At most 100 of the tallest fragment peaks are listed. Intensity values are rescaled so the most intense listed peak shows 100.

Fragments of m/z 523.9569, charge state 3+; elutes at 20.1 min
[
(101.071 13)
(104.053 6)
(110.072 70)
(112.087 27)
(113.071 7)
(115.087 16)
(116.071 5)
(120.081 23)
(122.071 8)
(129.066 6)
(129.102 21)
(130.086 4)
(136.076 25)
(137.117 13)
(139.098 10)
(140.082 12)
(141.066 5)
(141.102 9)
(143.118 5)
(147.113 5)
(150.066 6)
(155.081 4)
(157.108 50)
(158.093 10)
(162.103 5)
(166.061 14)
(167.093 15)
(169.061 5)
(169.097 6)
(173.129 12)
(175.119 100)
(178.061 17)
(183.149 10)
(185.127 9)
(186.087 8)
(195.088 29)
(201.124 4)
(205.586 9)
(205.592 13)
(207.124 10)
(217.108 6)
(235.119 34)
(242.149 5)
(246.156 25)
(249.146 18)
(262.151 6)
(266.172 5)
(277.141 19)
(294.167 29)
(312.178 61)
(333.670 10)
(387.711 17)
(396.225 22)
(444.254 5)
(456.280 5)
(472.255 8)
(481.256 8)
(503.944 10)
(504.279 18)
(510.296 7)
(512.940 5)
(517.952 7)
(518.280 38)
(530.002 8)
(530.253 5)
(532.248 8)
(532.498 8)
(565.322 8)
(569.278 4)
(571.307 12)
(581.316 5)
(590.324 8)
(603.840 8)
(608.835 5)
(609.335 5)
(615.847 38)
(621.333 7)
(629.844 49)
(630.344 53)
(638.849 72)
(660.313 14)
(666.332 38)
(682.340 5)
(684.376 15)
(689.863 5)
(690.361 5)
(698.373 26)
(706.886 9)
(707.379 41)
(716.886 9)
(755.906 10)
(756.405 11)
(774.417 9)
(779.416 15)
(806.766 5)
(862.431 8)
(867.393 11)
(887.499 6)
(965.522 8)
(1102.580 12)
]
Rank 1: RHPPFRLPQEHR
Chance of being right: 0.99
Mods: none
Elemental formula: C70H108N26O16
Calculated mass: 1568.8437 Da
Matched intensity: 58%
Bonds covered: 9 of 11
Protein: Condensin complex subunit 1 (NCAPD2, Q15021)
Residues: 833-844
Measured neutral mass: 1568.849 Da
Residues whose order the peaks leave open: P4-R6
Peak identities: 175.119: y1, 312.178: y2, 569.278: y4, 666.332: y5, 333.670: y5++, 779.416: y6, 590.324: y9++, 638.849: y10++, 707.379: y11++, 294.167: b2, 396.225: b6++, 565.322: b9++, 629.844: b10++, 698.373: b11++, 157.108: y1-H2O, 158.093: y1-NH3, 581.316: y9-H2O++, 277.141: b2-NH3, 774.417: b6-NH3, 387.711: b6-NH3++, 887.499: b7-NH3, 444.254: b7-NH3++, 621.333: b10-NH3++, 689.863: b11-NH3++, 266.172: a2, 517.952: precursor-H2O+++, 518.280: precursor-NH3+++, 207.124: HP-CO internal, 235.119: HP internal, 101.071: Q immonium, 110.072: H immonium, 112.087: R-NH3 immonium, 120.081: F immonium, 630.344: b10++ isotope, 690.361: b11-NH3++ isotope

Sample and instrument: The sample analysed here came from Homo sapiens. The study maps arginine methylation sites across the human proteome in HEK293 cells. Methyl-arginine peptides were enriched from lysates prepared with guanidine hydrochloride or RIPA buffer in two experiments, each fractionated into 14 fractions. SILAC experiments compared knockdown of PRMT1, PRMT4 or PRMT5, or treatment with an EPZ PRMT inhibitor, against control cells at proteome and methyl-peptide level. Experimental condition: strain: HEK293; material: cells; method: SILAC labelling; fraction: 12. The digest was prepared with trypsin. The experiment used HCD for fragmentation.